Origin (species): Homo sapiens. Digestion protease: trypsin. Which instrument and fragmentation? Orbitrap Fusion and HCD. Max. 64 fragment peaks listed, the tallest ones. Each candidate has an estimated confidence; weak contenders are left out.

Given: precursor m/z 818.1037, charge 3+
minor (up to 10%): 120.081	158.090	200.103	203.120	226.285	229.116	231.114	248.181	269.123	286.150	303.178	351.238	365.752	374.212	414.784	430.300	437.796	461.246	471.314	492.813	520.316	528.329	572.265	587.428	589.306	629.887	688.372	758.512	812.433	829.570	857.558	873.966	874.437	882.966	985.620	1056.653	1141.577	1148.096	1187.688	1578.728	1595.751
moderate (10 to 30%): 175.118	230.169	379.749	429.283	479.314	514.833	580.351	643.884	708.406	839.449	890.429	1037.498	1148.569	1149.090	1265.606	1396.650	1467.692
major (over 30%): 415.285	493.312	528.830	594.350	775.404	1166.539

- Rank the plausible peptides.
  (tmt)-K(tmt)NGVQAMVEFDSVQSAQR
Confidence in the match: confident, 99%
Other candidates: none found

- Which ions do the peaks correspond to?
  528.830 b6++; 493.312 b5++; 594.350 b7++; 775.404 y7; 1166.539 y10; 429.283 b4++; 1037.498 y9; 1265.606 y11; 230.169 tag ion; 708.406 b9++; 175.118 y1; 643.884 b8++; 379.749 b3++; 890.429 y8; 1396.650 y12; 1467.692 y13; 839.449 b11++; 985.620 b5; 1056.653 b6; 461.246 y4; 589.306 y5; 857.558 b4; 120.081 imm(F); 688.372 y6; 286.150 y2-NH3; 1187.688 b7; 351.238 b2++; 882.966 b12++; 1595.751 y14; 873.966 b12-H2O++; 587.428 b1; 520.316 b6-NH3++; 1578.728 y14-NH3; 200.103 QA internal; 812.433 precursor-NH3+++; 158.090 y1-NH3; 203.120 MV-CO internal; 229.116 VE internal; 231.114 MV internal; 374.212 y3; 303.178 y2

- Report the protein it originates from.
  Heterogeneous nuclear ribonucleoprotein L (HNRNPL, P14866), residues 229 to 246.